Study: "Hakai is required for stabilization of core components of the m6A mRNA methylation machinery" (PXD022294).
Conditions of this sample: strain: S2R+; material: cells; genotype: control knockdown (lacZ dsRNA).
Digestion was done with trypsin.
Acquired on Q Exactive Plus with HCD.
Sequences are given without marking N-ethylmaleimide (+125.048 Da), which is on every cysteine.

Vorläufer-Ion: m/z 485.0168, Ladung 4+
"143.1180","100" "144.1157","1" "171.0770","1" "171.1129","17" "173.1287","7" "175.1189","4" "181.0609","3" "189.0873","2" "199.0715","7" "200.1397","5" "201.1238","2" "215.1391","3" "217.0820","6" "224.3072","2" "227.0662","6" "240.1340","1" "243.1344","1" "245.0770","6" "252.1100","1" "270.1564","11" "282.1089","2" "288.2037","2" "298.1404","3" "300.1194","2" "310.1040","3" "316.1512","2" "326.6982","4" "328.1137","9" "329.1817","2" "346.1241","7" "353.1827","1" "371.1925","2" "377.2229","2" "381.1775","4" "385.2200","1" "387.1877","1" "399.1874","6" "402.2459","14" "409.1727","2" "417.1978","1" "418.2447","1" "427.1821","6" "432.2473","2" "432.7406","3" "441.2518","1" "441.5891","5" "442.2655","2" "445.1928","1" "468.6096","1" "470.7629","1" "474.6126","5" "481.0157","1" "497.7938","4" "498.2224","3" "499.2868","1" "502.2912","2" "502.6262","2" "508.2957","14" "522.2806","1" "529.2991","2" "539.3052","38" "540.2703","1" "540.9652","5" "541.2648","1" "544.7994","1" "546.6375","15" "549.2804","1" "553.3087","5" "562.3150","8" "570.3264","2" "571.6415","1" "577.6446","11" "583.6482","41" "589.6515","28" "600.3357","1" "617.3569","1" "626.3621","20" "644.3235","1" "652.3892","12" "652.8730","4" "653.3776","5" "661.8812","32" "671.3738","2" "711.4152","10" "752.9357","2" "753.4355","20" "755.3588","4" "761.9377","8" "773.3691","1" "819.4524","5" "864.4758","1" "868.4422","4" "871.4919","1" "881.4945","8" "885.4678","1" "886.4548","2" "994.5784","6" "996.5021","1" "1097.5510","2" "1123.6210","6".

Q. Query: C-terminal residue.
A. Arginine, symbol R.

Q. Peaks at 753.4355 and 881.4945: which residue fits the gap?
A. The gap is 128.0590, which matches glutamine (Q), residue mass 128.0586.

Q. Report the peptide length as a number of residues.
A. It contains 17 residues.

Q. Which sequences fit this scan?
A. GLEDTVAKELQTLHNLR
Confidence: 0.99

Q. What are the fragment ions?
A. y1 +R at 175.1189, y2 +L at 288.2037, y3 +N at 402.2459, y4 +H at 539.3052, y4^2+ at 270.1564, y5 +L at 652.3892, y5^2+ at 326.6982, y6 +T at 753.4355, y6^2+ at 377.2229, y7 +Q at 881.4945, y7^2+ at 441.2518, y8 +L at 994.5784, y8^2+ at 497.7938, y9 +E at 1123.6210, y9^2+ at 562.3150, y10^2+ +K at 626.3621, y11^2+ +A at 661.8812, y11^3+ at 441.5891, y12^2+ +V at 711.4152, y12^3+ at 474.6126, y13^2+ +T at 761.9377, y13^3+ at 508.2957, y14^2+ +D at 819.4524, y14^3+ at 546.6375, y15^3+ +E at 589.6515, y16^4+ +L at 470.7629, b2 +GL at 171.1129, y3-NH3 at 385.2200, y4-NH3 at 522.2806, y7-NH3 at 864.4758, y7-H2O^2+ at 432.2473, y7-NH3^2+ at 432.7406, y9-H2O^2+ at 553.3087, y10-H2O^2+ at 617.3569, y11-H2O^2+ at 652.8730, y13-H2O^2+ at 752.9357, b5-H2O at 498.2224, a2 at 143.1180, int TV-CO at 173.1287, int DT-CO at 189.0873, int DT-H2O at 199.0715, int AK at 200.1397, int TV at 201.1238, int TL at 215.1391, int DT at 217.0820, int ED-H2O at 227.0662, int LE at 243.1344, int ED at 245.0770, int HN at 252.1100, int DTV-H2O at 298.1404, int DTV at 316.1512, int EDT-H2O at 328.1137, int AKE at 329.1817, int EDT at 346.1241, int ELQ-H2O at 353.1827, int ELQ at 371.1925, int DTVA at 387.1877, int AKEL at 442.2655, int EDTV at 445.1928, int KELQ at 499.2868, y11-H2O^2+ M+1 at 653.3776